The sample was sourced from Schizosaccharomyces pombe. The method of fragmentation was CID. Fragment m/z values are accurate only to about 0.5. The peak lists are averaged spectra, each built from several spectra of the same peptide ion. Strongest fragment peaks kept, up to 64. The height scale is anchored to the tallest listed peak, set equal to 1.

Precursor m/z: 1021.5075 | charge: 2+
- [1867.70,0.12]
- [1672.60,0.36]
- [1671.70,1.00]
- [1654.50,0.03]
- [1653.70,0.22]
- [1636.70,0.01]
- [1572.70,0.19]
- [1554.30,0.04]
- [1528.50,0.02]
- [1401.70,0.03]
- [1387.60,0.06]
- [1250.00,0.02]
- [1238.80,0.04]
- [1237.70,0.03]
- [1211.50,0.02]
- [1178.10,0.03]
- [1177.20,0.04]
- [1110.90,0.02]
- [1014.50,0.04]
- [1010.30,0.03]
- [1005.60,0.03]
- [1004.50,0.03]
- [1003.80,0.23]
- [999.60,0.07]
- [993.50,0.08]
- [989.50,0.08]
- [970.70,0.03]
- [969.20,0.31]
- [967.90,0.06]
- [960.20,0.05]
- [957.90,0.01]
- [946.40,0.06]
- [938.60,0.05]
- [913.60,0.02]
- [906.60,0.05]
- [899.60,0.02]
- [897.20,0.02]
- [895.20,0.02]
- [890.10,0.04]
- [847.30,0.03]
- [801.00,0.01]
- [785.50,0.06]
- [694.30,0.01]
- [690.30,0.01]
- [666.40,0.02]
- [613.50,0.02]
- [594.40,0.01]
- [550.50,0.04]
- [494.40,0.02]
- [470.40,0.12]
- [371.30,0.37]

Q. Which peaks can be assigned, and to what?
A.
y3+: 371.30
y4+: 470.40
y7+: 785.50
y8+: 913.60
y9+: 1014.50
y16++: 906.60
b14+: 1572.70
b15+: 1671.70
b17+: 1867.70
b8-H2O+: 847.30
b9-H2O+: 1010.30
b15-H2O+: 1653.70
b15-H2O+ iso1: 1654.50
b15+ iso1: 1672.60

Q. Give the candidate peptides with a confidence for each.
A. DDYSLALSYTQSDLVPVR (99%)

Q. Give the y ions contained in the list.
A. y3, y4, y7, y8, y9 and y16.

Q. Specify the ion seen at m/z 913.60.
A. The signal at m/z 913.60 is annotated y8+: the last 8 residues (QSDLVPVR), charge 1+.

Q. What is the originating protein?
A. RNA polymerase II assembly factor rtp1 (rtp1, O42977), residues 522 to 539.

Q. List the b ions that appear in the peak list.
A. b14, b15 and b17.